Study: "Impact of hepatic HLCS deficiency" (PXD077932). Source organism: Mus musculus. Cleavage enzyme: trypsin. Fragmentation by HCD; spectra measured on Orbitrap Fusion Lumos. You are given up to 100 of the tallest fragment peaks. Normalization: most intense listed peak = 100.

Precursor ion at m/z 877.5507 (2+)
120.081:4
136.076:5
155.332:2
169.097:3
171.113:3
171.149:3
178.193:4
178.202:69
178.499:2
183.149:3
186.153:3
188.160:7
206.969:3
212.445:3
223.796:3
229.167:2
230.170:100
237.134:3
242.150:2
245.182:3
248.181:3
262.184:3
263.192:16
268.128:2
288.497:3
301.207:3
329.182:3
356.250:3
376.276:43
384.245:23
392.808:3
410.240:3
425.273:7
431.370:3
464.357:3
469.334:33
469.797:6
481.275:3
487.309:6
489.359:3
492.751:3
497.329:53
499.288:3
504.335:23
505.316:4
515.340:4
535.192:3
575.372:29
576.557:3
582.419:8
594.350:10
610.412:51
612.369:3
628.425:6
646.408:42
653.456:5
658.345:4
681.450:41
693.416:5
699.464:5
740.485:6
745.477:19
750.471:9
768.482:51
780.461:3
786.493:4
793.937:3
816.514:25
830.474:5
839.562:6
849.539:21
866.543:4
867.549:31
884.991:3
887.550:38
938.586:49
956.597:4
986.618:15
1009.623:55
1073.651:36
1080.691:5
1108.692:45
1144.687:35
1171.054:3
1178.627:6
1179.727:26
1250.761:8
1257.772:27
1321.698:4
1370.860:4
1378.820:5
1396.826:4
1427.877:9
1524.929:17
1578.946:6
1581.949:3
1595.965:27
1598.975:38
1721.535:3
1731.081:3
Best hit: [+229.1629]-PGLLASVAAVAAQK[+229.1629] - firm
Chemical formula: C74[13C]8H142N18[15N]2O21
Theoretical neutral mass: 1753.0867 Da
Precursor error: +0.1 ppm
Backbone bonds with an ion: 13 of 13
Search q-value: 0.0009
Protein match: Aldehyde oxidase 3 (Aox3, G3X982)
Position in protein: 810-823
Taxon: Mus musculus
Measured neutral mass: 1753.087 Da
Assigned peaks:
| m/z | ion |
|---|---|
| 376.276 | y1 |
| 504.335 | y2 |
| 575.372 | y3 |
| 646.408 | y4 |
| 745.477 | y5 |
| 816.514 | y6 |
| 887.550 | y7 |
| 986.618 | y8 |
| 1073.651 | y9 |
| 1144.687 | y10 |
| 1257.772 | y11 |
| 1370.860 | y12 |
| 1427.877 | y13 |
| 384.245 | b2 |
| 497.329 | b3 |
| 610.412 | b4 |
| 681.450 | b5 |
| 768.482 | b6 |
| 867.549 | b7 |
| 938.586 | b8 |
| 1009.623 | b9 |
| 1108.692 | b10 |
| 1179.727 | b11 |
| 1250.761 | b12 |
| 1378.820 | b13 |
| 487.309 | y2-NH3 |
| 750.471 | b6-H2O |
| 849.539 | b7-H2O |
| 356.250 | a2 |
| 469.334 | a3 |
| 582.419 | a4 |
| 653.456 | a5 |
| 740.485 | a6 |
| 1080.691 | a10 |
| 171.113 | internal GL |
| 242.150 | internal VAA |
| 329.182 | internal ASVA |
| 230.170 | tag ion |